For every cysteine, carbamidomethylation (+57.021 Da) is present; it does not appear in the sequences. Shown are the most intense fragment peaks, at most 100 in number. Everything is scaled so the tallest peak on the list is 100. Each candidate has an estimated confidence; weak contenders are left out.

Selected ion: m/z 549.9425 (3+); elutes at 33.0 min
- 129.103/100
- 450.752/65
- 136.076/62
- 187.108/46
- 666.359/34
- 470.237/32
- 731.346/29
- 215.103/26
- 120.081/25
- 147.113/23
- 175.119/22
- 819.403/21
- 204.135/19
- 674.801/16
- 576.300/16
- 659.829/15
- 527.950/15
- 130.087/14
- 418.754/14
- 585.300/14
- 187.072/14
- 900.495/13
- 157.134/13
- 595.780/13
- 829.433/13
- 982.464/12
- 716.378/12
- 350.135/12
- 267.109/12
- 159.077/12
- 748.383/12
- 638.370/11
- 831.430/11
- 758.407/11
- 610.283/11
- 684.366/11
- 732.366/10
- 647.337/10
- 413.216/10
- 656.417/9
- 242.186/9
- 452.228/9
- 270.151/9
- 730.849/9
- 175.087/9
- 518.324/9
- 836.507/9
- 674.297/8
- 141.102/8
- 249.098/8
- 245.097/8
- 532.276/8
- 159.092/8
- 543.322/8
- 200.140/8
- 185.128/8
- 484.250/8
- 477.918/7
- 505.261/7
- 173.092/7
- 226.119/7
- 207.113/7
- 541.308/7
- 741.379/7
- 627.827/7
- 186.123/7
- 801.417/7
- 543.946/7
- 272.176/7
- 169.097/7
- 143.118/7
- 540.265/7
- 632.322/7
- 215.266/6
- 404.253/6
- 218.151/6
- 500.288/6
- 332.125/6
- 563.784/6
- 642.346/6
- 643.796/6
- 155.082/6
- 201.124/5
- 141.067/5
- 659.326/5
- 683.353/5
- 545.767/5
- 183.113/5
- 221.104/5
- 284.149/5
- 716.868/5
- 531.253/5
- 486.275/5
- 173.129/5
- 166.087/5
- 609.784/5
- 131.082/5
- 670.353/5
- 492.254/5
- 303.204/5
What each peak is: y1+ 147.113 | y3+ 413.216 | y3++ 207.113 | y4+ 484.250 | y5+ 585.300 | y6+ 732.366 | y7+ 819.403 | y8+ 982.464 | b4+ 470.237 | b5++ 284.149 | b6+ 666.359 | b7+ 829.433 | y1-H2O+ 129.103 | y1-NH3+ 130.087 | b4-H2O+ 452.228 | p-H2O+++ 543.946 | imm. F 120.081 | imm. Y 136.076
First choice: RPESPVYSFTAHEK
Match confidence: 99%
Modified residues: none
Chemical formula: C74H110N20O23
Calculated mass: 1646.8053 Da
Precursor error: +0.2 ppm
Matched intensity: 33%
From protein: Uncharacterized protein (Esi_0070_0068, D8LS73)
Protein positions: 275-288
Residues whose order the peaks leave open: R1-S4, H12-E13

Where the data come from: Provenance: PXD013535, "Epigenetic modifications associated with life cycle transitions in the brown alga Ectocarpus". The origin of the sample is Ectocarpus siliculosus. Enzyme used for proteolysis: trypsin. Run on Q Exactive HF-X, fragmented with HCD.